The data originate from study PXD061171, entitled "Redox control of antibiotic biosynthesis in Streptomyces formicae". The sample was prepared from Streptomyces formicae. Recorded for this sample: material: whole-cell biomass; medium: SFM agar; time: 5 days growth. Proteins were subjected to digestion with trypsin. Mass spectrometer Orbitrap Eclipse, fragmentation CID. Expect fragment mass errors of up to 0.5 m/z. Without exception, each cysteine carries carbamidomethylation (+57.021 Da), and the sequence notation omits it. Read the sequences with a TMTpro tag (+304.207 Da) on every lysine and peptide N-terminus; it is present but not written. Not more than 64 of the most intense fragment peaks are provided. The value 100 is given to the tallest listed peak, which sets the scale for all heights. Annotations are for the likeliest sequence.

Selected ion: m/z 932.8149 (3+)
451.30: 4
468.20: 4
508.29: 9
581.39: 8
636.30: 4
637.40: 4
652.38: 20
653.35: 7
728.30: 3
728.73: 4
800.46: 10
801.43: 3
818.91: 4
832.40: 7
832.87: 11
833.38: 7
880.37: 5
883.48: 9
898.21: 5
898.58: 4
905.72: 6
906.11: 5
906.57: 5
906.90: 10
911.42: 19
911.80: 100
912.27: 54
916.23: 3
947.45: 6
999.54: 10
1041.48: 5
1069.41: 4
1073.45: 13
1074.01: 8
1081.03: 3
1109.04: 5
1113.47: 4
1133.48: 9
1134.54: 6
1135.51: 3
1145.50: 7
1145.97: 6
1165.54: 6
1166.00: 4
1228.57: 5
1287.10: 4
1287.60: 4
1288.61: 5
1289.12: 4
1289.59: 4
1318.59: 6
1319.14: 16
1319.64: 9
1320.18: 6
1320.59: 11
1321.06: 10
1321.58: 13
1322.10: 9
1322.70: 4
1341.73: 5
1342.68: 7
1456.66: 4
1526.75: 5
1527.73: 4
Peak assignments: y1+ +K = 451.30 | y2+ +G = 508.29 | y3+ +E = 637.40 | y4+ +Y = 800.46 | y5+ +M[Oxidation] = 947.45 | y6+ +W = 1133.48 | y9++ +GQH = 728.30 | y16++ = 1073.45 | b1+ +Y = 468.20 | b2+ +L = 581.39 | b3+ +A = 652.38 | b9+ = 1228.57 | b10+ +I = 1341.73 | b12+ +GQ = 1526.75 | b13++ +H = 832.87 | y13-H2O++ = 883.48 | b3+ isotope = 653.35 | y4+ isotope = 801.43 | y6+ isotope = 1134.54 | b12+ isotope = 1527.73
Proposed sequence: YLAPYTGSAIGQHWM[Oxidation]YEGK, confident
Mods: oxidation on M15
Molecular formula: C117[13C]14H192N26[15N]4O35S
Calculated mass: 2795.4238 Da
Share of listed intensity explained: 26%
Cleavages seen: 12 of 18
Protein: ATP synthase subunit alpha (atpA, A0ABY3WLA3)
Neutral mass: 2795.423 Da
Residues the ladder does not order: P4-A9, G11-Q12